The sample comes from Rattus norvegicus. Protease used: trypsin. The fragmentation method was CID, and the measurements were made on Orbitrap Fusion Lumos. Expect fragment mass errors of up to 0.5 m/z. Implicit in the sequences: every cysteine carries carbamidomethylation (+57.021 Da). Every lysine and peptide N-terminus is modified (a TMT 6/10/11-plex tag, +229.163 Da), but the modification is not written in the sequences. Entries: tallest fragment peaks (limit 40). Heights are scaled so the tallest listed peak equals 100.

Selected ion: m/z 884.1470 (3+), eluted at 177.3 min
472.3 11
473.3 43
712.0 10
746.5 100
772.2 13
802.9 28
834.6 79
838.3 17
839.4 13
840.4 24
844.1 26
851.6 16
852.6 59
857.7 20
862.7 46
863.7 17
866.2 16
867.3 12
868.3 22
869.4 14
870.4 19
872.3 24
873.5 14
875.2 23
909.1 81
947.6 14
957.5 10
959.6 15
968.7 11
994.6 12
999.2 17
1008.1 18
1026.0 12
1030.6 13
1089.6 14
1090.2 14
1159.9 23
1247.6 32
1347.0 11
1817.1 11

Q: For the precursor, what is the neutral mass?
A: A neutral mass of 2649.419 Da follows from (m/z − 1.00728) × 3.

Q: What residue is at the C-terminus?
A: K = lysine.

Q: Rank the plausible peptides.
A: IEEFQSRPCDIVIPTYPK (prob. 99%)

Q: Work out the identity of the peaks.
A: [(472.3, "b2"), (473.3, "y2"), (746.5, "b10++"), (802.9, "b11++"), (834.6, "y5"), (852.6, "b12++"), (909.1, "b13++"), (947.6, "y6"), (957.5, "b14++"), (999.2, "b15-H2O++"), (1008.1, "b15++"), (1026.0, "y15++"), (1089.6, "b16++"), (1159.9, "y8"), (1817.1, "b13")]

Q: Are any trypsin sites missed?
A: Count: 0.

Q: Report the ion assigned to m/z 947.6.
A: The peak at m/z 947.6 comes from y6, that is, the last 6 residues (IPTYPK), charge 1+.

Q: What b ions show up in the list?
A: b2, b10, b11, b12, b13, b14, b15 and b16.